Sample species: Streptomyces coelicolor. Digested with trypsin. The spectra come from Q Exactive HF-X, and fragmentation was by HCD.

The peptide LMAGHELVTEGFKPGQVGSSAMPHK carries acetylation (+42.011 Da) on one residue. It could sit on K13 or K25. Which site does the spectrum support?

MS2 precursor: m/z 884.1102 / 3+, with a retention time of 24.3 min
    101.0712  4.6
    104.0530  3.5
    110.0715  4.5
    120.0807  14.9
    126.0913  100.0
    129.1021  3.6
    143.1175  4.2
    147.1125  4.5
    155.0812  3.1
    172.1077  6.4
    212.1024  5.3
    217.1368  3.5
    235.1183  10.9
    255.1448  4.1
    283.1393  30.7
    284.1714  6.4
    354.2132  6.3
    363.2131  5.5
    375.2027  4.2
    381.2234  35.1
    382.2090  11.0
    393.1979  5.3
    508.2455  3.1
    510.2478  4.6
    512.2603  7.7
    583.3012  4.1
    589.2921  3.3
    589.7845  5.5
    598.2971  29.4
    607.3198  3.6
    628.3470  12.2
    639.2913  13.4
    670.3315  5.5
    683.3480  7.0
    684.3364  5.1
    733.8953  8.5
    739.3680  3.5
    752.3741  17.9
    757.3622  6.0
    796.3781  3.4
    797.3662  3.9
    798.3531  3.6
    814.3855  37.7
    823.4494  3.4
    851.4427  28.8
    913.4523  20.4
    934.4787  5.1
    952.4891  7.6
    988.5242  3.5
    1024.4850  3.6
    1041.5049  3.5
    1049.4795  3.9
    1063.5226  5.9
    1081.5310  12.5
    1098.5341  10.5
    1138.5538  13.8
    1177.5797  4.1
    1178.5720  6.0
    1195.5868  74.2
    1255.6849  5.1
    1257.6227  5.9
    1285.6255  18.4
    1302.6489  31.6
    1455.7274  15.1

The position is K13, as in LMAGHELVTEGFK[+42.0106]PGQVGSSAMPHK. Checked against y(3)+ at 381.2234, y(8)+ at 814.3855 and y(12)+ at 1195.5868: K13 fits, no fit for K25.

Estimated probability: 99%
Fragment assignments:
y(1)+: 147.1125
y(2)+: 284.1714
y(3)+: 381.2234
y(4)+: 512.2603
y(5)+: 583.3012
y(6)+: 670.3315
y(7)+: 757.3622
y(8)+: 814.3855
y(9)+: 913.4523
y(10)+: 1041.5049
y(11)+: 1098.5341
y(12)+: 1195.5868
y(12)++: 598.2971
y(13)++: 683.3480
b(5)+: 510.2478
b(6)+: 639.2913
b(7)+: 752.3741
b(8)+: 851.4427
b(9)+: 952.4891
b(10)+: 1081.5310
b(11)+: 1138.5538
b(12)+: 1285.6255
b(13)+: 1455.7274
y(1)-H2O+: 129.1021
y(3)-H2O+: 363.2131
y(8)-H2O+: 796.3781
y(8)-NH3+: 797.3662
y(10)-NH3+: 1024.4850
y(12)-H2O+: 1177.5797
y(12)-H2O++: 589.2921
y(12)-NH3++: 589.7845
b(9)-H2O+: 934.4787
b(10)-H2O+: 1063.5226
a(2)+: 217.1368
a(8)+: 823.4494
a(12)+: 1257.6227
int PG: 155.0812
int PH: 235.1183
int PGQ: 283.1393
int GFK[+42.0106]: 375.2027
int PGQV: 382.2090
Imm-Q: 101.0712
Imm-M: 104.0530
Imm-H: 110.0715
Imm-F: 120.0807
Imm-K(ac)-NH3: 126.0913
Imm-K(ac): 143.1175